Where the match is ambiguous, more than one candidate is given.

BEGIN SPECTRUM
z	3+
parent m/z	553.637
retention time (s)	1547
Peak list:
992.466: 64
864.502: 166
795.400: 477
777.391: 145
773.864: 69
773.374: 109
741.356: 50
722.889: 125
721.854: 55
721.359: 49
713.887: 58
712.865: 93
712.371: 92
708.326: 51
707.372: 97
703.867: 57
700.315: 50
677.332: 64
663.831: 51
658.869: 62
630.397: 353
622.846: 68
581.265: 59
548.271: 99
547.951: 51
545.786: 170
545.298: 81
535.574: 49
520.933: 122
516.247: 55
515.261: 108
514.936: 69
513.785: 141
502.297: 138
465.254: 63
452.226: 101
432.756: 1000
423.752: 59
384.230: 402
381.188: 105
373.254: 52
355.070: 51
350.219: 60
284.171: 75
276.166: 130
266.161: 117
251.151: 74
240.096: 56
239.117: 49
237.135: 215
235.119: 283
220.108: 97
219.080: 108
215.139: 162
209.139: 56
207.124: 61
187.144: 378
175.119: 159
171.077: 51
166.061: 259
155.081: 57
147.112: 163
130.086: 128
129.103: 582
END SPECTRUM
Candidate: TLEAHKDPHKEVVR (prob. 99%)
Chemical formula: C72H119N23O22
Monoisotopic mass: 1657.8900 Da
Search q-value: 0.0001
Order taken from the database: T1-L2, E3-A4, H5-D7
Fragment matches: y1 at 175.119; a2 at 187.144; int. PH-CO at 207.124; b2 at 215.139; int. PH at 235.119; int. HK at 266.161; y3 at 373.254; int. HKD at 381.188; y6^2+ at 384.230; y7-H2O^2+ at 423.752; y7^2+ at 432.756; int. AHKD at 452.226; y4 at 502.297; b9^2+ at 515.261; y10^2+ at 622.846; y5 at 630.397; y12-H2O^2+ at 713.887; y12^2+ at 722.889; b7-H2O at 777.391; b7 at 795.400; y7 at 864.502

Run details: Species in the dataset: Homo sapiens and Mus musculus. Digestion protease: trypsin. Data acquired on Q Exactive.